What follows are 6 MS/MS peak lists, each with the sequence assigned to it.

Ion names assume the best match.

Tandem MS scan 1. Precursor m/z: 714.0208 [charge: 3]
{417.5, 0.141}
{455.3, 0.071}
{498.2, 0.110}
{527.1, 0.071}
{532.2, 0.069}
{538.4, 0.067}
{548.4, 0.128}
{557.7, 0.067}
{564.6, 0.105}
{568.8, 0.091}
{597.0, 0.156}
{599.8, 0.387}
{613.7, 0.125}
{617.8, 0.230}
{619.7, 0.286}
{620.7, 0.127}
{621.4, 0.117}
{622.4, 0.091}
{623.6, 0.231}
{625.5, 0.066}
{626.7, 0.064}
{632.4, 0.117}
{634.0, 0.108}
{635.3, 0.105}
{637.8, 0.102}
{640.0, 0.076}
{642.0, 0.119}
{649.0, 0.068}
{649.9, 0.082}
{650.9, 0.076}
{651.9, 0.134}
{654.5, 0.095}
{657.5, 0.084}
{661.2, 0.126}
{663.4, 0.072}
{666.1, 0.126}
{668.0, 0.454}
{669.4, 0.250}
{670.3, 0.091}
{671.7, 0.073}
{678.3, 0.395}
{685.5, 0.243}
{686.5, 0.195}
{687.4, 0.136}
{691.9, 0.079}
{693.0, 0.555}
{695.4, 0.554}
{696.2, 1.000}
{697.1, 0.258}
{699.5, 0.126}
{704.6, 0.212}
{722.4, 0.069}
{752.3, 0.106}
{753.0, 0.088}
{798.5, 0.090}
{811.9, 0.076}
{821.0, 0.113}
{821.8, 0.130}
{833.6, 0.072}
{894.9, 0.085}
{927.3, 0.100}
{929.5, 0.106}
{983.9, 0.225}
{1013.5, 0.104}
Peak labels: y4 538.4 | b11^2 557.7 | y9^2 564.6 | y5 685.5 | y13^2 752.3 | y6 798.5 | y14-H2O^2 811.9 | y14^2 821.0 | b10 1013.5
Likeliest peptide: (pyro)-QGAIFHSSSDTEVIM(ox)HLIR (confidence 99%)
Error: -0.6 ppm
Cleavages seen: 7 of 18
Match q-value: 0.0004
Organism: Staphylococcus aureus
Measured neutral mass: 2139.041 Da

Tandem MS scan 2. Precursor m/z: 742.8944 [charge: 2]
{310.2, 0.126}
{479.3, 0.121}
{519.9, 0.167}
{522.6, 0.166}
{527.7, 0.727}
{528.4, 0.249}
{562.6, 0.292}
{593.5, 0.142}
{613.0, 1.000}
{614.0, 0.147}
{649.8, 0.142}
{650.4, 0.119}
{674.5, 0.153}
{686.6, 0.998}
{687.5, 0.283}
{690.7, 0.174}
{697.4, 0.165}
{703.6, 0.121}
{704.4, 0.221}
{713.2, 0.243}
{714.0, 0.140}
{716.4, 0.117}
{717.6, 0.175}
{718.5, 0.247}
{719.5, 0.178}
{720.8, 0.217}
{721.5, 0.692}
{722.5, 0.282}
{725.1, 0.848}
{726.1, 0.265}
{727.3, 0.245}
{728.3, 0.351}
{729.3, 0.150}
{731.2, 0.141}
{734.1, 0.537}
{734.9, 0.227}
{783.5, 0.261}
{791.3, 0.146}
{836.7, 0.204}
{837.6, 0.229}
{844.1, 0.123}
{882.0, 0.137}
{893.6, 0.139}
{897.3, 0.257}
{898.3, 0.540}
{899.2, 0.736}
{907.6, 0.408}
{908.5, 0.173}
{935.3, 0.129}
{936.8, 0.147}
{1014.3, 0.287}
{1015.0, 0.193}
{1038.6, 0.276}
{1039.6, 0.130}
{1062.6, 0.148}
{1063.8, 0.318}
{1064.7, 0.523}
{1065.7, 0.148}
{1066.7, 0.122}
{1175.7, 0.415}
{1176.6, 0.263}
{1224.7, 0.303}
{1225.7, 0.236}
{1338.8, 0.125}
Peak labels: y2 310.2 | y9^2 519.9 | y5 593.5 | y11^2 613.0 | y12^2 686.6 | y6 721.5 | y6 iso1 722.5 | precursor-H2O^2 734.1 | y7 836.7 | y8 907.6 | y8 iso1 908.5 | y9 1038.6 | y9 iso1 1039.6 | b10 1062.6 | b11 1175.7 | b11 iso1 1176.6 | y11 1224.7 | y11 iso1 1225.7 | b12 1338.8
Likeliest peptide: IFGEMADKGLIYK (confidence 99%)
Error: -0.2 ppm
Cleavages seen: 10 of 12
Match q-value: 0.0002
Measured neutral mass: 1483.774 Da

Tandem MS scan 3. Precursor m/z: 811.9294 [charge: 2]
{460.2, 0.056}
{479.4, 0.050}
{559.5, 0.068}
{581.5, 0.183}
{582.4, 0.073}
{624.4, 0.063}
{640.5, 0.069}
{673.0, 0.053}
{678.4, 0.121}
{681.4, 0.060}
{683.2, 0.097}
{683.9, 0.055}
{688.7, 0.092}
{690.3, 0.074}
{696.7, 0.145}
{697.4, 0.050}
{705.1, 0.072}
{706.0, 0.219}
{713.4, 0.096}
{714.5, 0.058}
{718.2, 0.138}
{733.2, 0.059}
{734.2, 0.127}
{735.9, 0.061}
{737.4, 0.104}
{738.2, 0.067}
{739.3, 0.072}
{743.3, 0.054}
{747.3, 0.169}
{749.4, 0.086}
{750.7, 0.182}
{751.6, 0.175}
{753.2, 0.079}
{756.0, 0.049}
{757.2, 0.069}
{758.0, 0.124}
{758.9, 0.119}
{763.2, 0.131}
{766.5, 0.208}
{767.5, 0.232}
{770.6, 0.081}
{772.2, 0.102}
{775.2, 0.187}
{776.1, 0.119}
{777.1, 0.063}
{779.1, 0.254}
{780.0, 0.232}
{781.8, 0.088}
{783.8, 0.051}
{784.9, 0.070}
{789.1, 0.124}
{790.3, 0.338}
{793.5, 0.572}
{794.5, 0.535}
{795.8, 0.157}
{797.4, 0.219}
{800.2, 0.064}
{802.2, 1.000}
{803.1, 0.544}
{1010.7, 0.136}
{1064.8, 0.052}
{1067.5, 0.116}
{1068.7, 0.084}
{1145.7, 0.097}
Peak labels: y4-H2O 460.2 | y6 678.4 | y13^2 706.0 | y9 1010.7 | y10 1067.5 | y10 iso1 1068.7 | b11 1145.7
Likeliest peptide: LVNQTGGFKTVSSER (confidence 90%)
Error: +1.1 ppm
Cleavages seen: 5 of 14
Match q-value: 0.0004
Measured neutral mass: 1621.844 Da

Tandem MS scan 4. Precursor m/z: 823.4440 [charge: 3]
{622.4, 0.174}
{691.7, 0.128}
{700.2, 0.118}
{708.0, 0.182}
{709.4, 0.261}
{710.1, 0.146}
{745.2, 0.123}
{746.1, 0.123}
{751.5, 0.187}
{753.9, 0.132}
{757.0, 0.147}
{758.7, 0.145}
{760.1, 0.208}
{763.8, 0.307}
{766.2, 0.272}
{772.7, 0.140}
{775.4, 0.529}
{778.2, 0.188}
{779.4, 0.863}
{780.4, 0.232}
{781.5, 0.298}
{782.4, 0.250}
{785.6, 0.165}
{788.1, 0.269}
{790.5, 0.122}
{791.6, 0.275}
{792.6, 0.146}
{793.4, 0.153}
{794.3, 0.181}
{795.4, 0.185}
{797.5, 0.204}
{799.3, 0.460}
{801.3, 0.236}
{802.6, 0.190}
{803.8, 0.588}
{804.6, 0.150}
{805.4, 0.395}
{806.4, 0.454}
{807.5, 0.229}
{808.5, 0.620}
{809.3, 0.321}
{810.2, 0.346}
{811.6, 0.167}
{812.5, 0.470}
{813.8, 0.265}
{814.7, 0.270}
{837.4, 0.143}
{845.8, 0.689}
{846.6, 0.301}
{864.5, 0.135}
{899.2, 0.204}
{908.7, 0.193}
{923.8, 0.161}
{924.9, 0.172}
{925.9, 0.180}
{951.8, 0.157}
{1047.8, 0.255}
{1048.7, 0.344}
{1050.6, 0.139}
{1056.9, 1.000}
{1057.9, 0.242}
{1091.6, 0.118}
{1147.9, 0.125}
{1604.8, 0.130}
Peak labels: y4 622.4 | y11^2 708.0 | y5 751.5 | y18^3 757.0 | b7 779.4 | b7 iso1 780.4 | y12^2 781.5 | y13^2 845.8 | y6 864.5 | y15^2 951.8 | y17^2 1056.9 | b19^2 1147.9 | b14 1604.8
Likeliest peptide: SLRPLPDKFHGLQDIEQRYR (confidence 99%)
Error: +0.7 ppm
Cleavages seen: 10 of 19
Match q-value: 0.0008
Measured neutral mass: 2467.310 Da

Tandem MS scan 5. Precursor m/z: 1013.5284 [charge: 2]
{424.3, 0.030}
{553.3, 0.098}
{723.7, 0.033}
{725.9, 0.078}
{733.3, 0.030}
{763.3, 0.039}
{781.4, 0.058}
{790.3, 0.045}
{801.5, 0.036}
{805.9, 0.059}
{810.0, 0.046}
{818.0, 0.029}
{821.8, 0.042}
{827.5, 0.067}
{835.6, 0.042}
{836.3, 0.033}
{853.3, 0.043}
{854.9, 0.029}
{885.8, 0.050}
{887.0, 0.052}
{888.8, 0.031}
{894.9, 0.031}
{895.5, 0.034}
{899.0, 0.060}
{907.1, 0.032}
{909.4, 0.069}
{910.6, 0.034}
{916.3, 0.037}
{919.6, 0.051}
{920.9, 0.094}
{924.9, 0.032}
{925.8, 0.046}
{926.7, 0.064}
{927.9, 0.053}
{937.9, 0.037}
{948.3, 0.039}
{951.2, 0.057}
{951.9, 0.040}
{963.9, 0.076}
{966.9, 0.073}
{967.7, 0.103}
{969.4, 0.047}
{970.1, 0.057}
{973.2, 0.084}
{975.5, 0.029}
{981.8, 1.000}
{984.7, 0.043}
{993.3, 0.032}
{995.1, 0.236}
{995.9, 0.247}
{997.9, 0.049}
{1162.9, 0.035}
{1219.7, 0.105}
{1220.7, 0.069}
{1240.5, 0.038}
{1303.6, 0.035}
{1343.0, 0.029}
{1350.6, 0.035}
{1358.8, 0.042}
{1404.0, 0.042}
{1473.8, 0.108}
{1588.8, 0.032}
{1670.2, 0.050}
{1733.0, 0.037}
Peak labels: y5 553.3 | y7-H2O 763.3 | y7 781.4 | y16^2 835.6 | a9 836.3 | y8 909.4 | y8 iso1 910.6 | y18^2 920.9 | y19^2 970.1 | y12 1219.7 | y12 iso1 1220.7 | b14 1358.8 | b15 1473.8 | b18 1733.0
Likeliest peptide: SVAVTTTM(ox)GPGVKIDTASFK (confidence 99%)
Error: -1.5 ppm
Cleavages seen: 9 of 19
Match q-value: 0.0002
Organism: Staphylococcus aureus
Measured neutral mass: 2025.042 Da

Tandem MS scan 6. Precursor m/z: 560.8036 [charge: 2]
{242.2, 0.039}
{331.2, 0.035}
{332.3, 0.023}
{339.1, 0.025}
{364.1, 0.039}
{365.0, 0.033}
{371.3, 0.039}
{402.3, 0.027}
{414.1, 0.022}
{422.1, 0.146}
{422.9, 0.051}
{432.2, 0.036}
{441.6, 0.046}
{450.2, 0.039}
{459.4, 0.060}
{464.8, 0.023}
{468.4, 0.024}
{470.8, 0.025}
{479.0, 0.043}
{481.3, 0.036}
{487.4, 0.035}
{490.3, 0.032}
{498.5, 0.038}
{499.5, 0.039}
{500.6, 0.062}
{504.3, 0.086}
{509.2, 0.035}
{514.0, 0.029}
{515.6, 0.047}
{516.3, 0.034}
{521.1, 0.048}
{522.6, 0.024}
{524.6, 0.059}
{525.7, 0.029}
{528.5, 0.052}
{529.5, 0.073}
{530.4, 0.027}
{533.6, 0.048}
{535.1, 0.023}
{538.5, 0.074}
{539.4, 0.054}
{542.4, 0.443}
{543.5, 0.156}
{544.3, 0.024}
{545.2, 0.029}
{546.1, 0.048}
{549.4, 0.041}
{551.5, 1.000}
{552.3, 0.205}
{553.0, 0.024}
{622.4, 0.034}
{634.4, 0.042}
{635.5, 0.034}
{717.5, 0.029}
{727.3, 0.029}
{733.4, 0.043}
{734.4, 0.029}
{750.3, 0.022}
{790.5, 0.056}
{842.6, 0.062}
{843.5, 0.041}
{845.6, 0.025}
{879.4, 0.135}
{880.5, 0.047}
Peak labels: b2 242.2 | y3 331.2 | b3 371.3 | y4 402.3 | y5 459.4 | b4-H2O 481.3 | b4 499.5 | y9^2 504.3 | precursor-H2O^2 551.5 | y6 622.4 | y7-NH3 733.4 | b7 790.5 | y8 879.4 | y8 iso1 880.5
Likeliest peptide: LKEQYGAPSK (confidence 99%)
Error: +0.2 ppm
Cleavages seen: 7 of 9
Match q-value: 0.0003
Measured neutral mass: 1119.593 Da

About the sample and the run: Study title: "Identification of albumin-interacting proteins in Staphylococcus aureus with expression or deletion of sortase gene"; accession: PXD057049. Taxon: Staphylococcus aureus. Conditions of this sample: genotype: srtA deletion; treatment: albumin bait; extract: albumin pull-down. For digestion, trypsin was used. The instrument in this experiment was LTQ Orbitrap Elite; ions were fragmented by CID. Low-resolution MS/MS; allow 0.5 m/z on fragment masses.